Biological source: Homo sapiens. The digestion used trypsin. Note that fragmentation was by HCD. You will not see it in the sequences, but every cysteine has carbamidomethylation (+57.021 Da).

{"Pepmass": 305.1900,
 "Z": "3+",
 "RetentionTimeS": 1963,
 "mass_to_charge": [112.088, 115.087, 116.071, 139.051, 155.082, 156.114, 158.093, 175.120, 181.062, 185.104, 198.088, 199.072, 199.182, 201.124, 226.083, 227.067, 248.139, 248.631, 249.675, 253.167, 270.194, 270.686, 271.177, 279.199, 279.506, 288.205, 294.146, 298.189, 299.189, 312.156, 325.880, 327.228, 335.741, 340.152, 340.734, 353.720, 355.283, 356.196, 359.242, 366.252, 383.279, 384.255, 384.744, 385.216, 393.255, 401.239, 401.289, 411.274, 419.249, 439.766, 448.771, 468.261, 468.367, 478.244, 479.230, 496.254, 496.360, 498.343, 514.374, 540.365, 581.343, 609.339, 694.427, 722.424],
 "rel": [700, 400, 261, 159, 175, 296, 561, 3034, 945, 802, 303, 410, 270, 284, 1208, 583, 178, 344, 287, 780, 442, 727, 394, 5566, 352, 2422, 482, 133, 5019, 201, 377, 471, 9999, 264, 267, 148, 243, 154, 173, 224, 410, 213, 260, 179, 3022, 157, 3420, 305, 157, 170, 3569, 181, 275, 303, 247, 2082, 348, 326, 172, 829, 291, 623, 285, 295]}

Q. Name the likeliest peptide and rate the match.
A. QDLRLIR
Match probability: 99%

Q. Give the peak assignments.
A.
- imm. R-NH3, 112.09
- y1-NH3, 158.09
- y1, 175.12
- b2-H2O, 226.08
- b2-NH3, 227.07
- b4-H2O++, 248.14
- b4-NH3++, 248.63
- y2-H2O, 270.19
- y4-NH3++, 270.69
- y2-NH3, 271.18
- y4++, 279.20
- y2, 288.21
- precursor-H2O+++, 299.19
- y5-NH3++, 327.23
- y5++, 335.74
- b3-NH3, 340.15
- y3-H2O, 383.28
- y6-NH3++, 384.74
- y6++, 393.26
- y3, 401.29
- b4-NH3, 496.25
- int(LRLI), 496.36
- y4-NH3, 540.37
- b5-NH3, 609.34
- b6-NH3, 722.42

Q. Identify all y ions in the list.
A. y1, y2, y3, y4, y5 and y6.